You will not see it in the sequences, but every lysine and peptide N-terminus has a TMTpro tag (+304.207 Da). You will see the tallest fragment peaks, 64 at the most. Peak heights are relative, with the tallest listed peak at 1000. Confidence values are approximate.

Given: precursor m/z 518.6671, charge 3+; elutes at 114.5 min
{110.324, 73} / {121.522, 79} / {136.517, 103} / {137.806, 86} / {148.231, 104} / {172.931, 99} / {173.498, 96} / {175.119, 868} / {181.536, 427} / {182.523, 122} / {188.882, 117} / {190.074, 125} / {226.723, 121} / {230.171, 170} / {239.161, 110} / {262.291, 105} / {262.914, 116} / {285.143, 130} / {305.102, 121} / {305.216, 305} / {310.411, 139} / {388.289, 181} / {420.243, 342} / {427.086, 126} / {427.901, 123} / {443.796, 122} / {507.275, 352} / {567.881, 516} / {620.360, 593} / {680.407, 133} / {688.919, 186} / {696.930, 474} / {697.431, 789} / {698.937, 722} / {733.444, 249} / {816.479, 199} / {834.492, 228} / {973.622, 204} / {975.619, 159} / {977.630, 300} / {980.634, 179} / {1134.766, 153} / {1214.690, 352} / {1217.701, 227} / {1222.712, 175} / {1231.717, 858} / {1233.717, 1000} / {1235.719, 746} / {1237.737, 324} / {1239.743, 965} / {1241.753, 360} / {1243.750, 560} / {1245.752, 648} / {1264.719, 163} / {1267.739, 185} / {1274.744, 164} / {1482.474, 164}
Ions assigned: 175.119 is y1, 1134.766 is y7, 567.881 is y7^2, 420.243 is b1, 507.275 is b2, 620.360 is b3, 733.444 is b4, 834.492 is b5, 816.479 is b5-H2O, 305.216 is intact tag
Assignment: DSLLTLKR (almost certain, 98%)
Modified residues: only the fixed ones | Chemical formula: C57[13C]14H126N14[15N]4O19 | Precursor mass error: -0.2 ppm | Share of listed intensity explained: 23% | Backbone bonds with an ion: 6 of 7 | Source protein: Intersectin-1 (Itsn1, Q9Z0R4) | Position in protein: 562-569 | Precursor neutral mass: 1552.979 Da | Order taken from the database: L6-K7

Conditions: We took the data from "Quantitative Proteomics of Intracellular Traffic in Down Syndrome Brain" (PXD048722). Material from Mus musculus was analysed. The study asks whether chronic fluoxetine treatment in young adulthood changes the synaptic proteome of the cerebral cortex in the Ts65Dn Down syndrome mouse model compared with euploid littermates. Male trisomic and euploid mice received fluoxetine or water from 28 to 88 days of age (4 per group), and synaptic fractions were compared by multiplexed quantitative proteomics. Sample conditions: strain: Ts65Dn x B6C3F1 offspring; material: cerebral cortex synaptic fraction; extract: Triton-insoluble synaptic fraction. Peptides were produced with trypsin as the protease. The measurements were made on Orbitrap Fusion.